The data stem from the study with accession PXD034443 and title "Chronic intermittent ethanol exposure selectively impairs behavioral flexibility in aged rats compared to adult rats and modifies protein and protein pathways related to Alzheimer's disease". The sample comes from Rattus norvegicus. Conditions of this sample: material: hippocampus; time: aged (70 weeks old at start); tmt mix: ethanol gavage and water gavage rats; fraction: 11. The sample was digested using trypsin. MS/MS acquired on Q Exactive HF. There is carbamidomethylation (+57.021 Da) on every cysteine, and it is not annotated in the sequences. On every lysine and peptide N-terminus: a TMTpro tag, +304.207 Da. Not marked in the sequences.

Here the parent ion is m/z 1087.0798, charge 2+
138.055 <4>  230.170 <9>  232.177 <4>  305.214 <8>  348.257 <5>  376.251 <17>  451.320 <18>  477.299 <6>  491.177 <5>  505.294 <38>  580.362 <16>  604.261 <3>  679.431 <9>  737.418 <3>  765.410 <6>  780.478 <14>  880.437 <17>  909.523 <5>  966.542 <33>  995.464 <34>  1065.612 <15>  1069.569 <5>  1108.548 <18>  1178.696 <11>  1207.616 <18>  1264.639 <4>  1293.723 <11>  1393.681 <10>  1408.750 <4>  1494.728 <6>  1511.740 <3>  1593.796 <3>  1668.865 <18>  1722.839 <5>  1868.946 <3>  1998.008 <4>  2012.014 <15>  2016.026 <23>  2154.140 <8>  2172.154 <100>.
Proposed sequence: AEPYDDIVGETVEK, 99%
Molecular formula: C84[13C]14H155N17[15N]4O33
Calculated mass: 2172.1447 Da
Error: +0.1 ppm
Explained intensity: 67%
Backbone bonds with an ion: 12 of 13
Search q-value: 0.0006
Residues the ladder does not order: P3-Y4
Interpreted peaks: b2 = 505.29; b6 = 995.46; y6 = 966.54; y1 = 451.32; b8 = 1207.62; b7 = 1108.55; y12 = 1668.87; b5 = 880.44; b1 = 376.25; y2 = 580.36; y7 = 1065.61; y4 = 780.48; y9 = 1293.72; y8 = 1178.70; b10 = 1393.68; y3 = 679.43; intact tag = 305.21; a2 = 477.30; b11 = 1494.73; b4 = 765.41; b13 = 1722.84; int(PYDD) = 491.18; y5 = 909.52; a1 = 348.26; b9 = 1264.64; y10 = 1408.75; int(PYDDI) = 604.26; b12 = 1593.80; a4 = 737.42